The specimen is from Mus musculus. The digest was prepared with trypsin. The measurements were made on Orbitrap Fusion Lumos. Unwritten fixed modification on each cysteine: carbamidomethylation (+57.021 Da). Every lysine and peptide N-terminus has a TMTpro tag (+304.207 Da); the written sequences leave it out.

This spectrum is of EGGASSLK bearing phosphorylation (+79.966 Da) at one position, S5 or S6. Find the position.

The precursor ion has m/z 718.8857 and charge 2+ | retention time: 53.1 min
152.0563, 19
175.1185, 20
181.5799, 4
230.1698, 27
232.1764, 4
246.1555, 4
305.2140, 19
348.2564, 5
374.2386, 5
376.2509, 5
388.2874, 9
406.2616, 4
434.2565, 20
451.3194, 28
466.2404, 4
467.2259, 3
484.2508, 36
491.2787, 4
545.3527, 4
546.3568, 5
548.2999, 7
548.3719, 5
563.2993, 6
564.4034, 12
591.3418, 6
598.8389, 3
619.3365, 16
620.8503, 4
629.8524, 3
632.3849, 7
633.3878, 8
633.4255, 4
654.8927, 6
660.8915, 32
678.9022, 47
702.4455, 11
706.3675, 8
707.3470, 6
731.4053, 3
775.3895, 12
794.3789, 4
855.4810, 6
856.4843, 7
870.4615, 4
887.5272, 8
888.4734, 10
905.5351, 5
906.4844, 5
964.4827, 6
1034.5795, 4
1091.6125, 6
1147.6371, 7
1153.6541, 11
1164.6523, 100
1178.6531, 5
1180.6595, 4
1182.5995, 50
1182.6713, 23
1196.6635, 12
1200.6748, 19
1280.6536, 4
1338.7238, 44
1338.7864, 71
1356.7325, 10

The answer is S6, corresponding to EGGASS(+79.97)LK. It is S6, and not S5, that fits b(5) at 706.3675 and y(3) at 731.4053.

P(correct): 99%
Peak labels: 451.3194 [y(1)], 564.4034 [y(2)], 731.4053 [y(3)], 434.2565 [b(1)], 491.2787 [b(2)], 548.2999 [b(3)], 619.3365 [b(4)], 706.3675 [b(5)], 633.4255 [y(3)-H3PO4], 905.5351 [y(7)-H3PO4], 775.3895 [b(6)-H3PO4], 888.4734 [b(7)-H3PO4], 406.2616 [a(1)], 591.3418 [a(4)], 305.2140 [tag ion]